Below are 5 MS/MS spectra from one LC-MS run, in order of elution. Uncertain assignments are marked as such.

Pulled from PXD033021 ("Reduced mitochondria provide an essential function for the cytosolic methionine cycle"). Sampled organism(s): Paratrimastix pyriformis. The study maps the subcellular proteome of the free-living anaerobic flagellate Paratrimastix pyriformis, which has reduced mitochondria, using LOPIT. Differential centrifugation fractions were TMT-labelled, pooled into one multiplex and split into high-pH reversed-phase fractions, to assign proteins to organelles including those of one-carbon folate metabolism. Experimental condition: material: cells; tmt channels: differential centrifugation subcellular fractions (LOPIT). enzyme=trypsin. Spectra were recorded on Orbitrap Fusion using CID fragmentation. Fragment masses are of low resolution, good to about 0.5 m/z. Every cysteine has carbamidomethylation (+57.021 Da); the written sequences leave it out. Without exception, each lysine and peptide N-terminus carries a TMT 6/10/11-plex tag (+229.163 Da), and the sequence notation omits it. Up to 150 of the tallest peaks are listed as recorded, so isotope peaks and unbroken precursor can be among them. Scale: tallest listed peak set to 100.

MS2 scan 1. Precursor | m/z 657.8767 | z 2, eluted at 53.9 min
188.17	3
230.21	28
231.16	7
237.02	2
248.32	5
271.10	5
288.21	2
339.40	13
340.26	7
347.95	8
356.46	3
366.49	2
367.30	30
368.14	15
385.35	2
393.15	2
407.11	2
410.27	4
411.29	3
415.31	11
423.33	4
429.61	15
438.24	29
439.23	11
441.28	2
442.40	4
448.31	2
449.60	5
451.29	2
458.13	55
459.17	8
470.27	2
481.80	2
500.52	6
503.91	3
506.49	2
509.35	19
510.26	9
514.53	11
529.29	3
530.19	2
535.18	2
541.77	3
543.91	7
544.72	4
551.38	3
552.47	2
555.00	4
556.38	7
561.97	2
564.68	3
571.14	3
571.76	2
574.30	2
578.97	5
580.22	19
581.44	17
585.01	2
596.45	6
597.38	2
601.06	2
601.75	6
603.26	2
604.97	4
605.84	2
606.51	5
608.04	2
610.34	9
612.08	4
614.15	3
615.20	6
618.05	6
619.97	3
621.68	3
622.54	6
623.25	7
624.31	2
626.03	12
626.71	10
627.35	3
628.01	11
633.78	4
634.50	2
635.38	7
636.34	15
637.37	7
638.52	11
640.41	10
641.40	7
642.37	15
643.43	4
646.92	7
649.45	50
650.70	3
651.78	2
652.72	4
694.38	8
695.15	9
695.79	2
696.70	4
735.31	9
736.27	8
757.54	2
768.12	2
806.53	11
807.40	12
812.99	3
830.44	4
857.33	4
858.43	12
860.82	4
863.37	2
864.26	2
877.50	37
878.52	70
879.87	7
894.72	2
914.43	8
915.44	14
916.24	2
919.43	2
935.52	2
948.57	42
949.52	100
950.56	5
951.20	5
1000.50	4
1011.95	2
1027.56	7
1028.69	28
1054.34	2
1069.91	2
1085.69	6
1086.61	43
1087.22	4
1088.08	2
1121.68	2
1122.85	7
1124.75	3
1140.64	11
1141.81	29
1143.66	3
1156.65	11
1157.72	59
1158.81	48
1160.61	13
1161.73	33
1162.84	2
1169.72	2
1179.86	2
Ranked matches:
1. HAAANYGLLR [0.95]
Cleavages seen: 8 of 9
Order taken from the database: Y6-G7
Annotated peaks: 458.13 -> y4+ or b7++, 948.57 -> y9+, 877.50 -> y8+, 367.30 -> b1+, 438.24 -> b2+, 580.22 -> b4+, 509.35 -> b3+, 439.23 -> b2+ isotope, 1140.64 -> b9+, 806.53 -> y7+, 514.53 -> b8++, 735.31 -> y6+, 347.95 -> b5++, 914.43 -> b7+, 694.38 -> b5+, 1027.56 -> b8+, 410.27 -> a2+, 441.28 -> y4-NH3+, 288.21 -> y2+

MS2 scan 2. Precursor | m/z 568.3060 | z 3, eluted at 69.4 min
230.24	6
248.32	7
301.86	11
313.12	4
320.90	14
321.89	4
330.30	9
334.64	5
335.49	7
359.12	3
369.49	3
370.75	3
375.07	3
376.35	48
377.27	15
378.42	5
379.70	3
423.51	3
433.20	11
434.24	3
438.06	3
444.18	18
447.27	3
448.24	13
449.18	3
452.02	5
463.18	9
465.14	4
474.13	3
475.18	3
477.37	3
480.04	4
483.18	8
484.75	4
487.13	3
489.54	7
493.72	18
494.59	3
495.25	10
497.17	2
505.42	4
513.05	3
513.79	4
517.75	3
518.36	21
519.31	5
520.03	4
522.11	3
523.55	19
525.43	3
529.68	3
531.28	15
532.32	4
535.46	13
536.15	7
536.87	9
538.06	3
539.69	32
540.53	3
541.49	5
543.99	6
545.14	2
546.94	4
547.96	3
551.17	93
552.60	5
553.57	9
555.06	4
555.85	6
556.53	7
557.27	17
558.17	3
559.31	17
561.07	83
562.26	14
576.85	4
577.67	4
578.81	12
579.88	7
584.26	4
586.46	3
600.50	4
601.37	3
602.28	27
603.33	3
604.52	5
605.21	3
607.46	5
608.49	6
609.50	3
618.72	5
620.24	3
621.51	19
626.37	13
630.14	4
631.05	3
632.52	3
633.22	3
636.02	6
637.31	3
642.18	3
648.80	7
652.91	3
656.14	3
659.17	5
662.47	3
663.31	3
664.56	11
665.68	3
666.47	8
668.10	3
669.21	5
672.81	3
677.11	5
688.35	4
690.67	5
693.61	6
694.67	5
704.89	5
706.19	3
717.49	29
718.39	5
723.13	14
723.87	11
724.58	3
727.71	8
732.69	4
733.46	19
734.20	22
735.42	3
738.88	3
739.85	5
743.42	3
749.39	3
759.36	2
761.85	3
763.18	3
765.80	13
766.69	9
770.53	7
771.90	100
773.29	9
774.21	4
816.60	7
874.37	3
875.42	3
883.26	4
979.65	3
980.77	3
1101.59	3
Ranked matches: not identified

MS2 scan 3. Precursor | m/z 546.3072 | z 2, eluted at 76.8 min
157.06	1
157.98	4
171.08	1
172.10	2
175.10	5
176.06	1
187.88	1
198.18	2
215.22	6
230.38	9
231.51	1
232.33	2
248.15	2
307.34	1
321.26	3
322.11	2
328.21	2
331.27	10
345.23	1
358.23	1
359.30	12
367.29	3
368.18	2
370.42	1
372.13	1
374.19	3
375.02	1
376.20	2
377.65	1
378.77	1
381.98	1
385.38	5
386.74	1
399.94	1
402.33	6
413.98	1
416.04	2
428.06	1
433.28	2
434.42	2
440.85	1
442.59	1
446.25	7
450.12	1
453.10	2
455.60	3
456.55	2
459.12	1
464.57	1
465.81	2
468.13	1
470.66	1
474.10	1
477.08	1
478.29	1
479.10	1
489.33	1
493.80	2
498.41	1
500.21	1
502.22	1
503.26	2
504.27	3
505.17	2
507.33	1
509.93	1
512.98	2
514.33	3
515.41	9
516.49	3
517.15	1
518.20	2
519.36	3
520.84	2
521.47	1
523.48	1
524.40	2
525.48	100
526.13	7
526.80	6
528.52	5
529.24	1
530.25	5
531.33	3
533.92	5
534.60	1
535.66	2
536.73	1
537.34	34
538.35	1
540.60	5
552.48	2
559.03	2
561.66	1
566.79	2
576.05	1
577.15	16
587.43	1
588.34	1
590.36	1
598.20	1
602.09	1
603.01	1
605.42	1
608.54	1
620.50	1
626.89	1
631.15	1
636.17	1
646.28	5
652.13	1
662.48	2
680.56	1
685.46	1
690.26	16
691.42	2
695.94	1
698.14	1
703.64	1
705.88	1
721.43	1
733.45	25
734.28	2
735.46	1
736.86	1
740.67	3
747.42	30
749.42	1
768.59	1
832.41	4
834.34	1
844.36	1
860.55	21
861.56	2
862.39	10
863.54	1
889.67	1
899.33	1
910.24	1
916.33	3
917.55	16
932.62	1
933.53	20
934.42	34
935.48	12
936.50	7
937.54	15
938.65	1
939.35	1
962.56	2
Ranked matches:
1. ESMIGLGR [0.95]
Cleavages seen: 7 of 7
Order taken from the database: none
Annotated peaks: 537.34 -> parent-H2O++, 747.42 -> b5+, 733.45 -> y7+, 860.55 -> b6+, 577.15 -> b3+, 917.55 -> b7+, 359.30 -> b1+, 331.27 -> a1+, 515.41 -> y5+, 446.25 -> b2+, 215.22 -> y2-NH3+, 402.33 -> y4+, 175.10 -> y1+, 367.29 -> y7++, 516.49 -> y5+ isotope, 861.56 -> b6+ isotope, 734.28 -> y7+ isotope

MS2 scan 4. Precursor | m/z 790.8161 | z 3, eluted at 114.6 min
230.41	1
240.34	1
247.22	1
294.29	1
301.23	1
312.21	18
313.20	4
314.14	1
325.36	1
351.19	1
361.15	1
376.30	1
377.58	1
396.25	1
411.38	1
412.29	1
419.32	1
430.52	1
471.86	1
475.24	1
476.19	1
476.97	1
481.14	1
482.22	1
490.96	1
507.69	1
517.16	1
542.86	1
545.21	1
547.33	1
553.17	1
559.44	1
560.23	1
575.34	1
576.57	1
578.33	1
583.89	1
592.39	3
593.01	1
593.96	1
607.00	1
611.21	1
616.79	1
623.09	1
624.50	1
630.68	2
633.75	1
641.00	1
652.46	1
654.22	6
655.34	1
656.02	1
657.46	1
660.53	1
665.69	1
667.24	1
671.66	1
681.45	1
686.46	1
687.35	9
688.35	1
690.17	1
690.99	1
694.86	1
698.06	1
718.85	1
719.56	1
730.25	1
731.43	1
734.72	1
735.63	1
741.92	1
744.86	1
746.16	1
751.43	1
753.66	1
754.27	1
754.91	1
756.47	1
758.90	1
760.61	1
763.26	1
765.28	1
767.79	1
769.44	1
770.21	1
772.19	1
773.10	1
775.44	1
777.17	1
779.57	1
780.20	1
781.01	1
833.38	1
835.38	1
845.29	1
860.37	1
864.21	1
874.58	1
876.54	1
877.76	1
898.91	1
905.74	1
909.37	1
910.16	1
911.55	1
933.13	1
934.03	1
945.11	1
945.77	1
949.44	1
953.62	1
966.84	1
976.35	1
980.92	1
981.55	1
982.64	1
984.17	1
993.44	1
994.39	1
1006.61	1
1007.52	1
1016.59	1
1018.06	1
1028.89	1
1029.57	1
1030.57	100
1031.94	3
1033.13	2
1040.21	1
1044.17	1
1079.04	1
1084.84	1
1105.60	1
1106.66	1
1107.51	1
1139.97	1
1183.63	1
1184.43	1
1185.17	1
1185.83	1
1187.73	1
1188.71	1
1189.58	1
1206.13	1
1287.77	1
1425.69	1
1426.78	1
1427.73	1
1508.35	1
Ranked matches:
1. KAAAAAAAVPVGAAPAAAAVPPV [0.60]
Annotated peaks: 1030.57 -> b20++, 312.21 -> y3+, 687.35 -> b20+++, 592.39 -> b9++

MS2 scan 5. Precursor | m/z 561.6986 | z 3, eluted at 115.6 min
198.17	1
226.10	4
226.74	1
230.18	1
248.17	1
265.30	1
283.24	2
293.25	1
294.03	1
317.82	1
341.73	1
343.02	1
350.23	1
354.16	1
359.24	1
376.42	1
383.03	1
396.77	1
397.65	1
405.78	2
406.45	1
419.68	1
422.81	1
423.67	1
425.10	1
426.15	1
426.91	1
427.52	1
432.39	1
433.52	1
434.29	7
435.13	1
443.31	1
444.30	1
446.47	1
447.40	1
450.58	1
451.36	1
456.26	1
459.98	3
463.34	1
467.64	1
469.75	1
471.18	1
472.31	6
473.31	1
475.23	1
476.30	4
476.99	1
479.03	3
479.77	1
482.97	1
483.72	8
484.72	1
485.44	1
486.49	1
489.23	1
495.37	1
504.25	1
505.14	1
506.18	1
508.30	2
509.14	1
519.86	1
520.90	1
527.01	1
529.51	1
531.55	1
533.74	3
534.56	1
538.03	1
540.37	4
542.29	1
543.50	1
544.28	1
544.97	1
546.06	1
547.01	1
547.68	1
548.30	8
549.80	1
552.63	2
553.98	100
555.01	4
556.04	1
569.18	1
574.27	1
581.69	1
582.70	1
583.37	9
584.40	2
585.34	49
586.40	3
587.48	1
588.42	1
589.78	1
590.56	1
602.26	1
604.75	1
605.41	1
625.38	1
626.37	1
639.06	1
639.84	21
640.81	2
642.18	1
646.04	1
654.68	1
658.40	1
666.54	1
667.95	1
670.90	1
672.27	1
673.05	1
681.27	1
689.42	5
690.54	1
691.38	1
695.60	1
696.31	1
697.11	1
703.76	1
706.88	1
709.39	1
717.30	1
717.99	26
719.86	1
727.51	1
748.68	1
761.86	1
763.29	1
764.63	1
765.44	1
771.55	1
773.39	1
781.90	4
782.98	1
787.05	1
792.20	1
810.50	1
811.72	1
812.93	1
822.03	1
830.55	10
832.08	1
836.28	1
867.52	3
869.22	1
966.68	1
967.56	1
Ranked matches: unidentified